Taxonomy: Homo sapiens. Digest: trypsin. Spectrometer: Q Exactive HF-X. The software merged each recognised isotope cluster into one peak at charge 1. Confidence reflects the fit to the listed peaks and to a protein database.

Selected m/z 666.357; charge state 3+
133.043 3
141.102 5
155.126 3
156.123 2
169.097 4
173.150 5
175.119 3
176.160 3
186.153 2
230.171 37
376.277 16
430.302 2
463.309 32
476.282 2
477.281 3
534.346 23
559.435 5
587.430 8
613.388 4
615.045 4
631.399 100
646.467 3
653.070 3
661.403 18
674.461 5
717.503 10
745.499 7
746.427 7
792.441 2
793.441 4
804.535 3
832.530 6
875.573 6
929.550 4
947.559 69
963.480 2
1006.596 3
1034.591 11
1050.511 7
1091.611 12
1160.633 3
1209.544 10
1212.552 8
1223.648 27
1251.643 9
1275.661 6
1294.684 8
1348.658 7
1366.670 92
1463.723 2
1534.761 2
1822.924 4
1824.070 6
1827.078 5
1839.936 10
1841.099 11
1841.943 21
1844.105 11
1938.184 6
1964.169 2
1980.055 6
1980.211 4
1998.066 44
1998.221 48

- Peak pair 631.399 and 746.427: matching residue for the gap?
  Subtraction gives 115.028, which matches the residue mass of aspartate (D) (115.027).

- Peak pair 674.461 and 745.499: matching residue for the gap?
  Peak-to-peak difference 71.038; matches alanine (A), residue mass 71.037.

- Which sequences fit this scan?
  [TMT6plex]-K[TMT6plex]SASDSGC[Carbamidomethyl]DPASK[TMT6plex] - secure, 99%

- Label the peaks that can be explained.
  376.277: y1
463.309: y2
534.346: y3
631.399: y4
746.427: y5
963.480: y7
1050.511: y8
587.430: b1
674.461: b2
745.499: b3
832.530: b4
947.559: b5
1034.591: b6
1091.611: b7
1251.643: b8
1366.670: b9
1463.723: b10
1534.761: b11
613.388: y4-18
929.550: b5-18
1348.658: b9-18
559.435: a1
646.467: a2
717.503: a3
804.535: a4
1006.596: a6
1223.648: a8
141.102: internal-PA-28
169.097: internal-PA
133.043: imm C(cam)
230.171: tag ion

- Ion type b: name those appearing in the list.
  b1, b2, b3, b4, b5, b6, b7, b8, b9, b10 and b11.

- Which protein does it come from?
  Lysine-specific demethylase 3B (KDM3B, Q7LBC6), residues 288 to 300.

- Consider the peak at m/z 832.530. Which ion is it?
  m/z 832.530: b4, the first 4 residues (KSAS), charge 1+.

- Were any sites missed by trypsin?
  It contains 1, located after K1.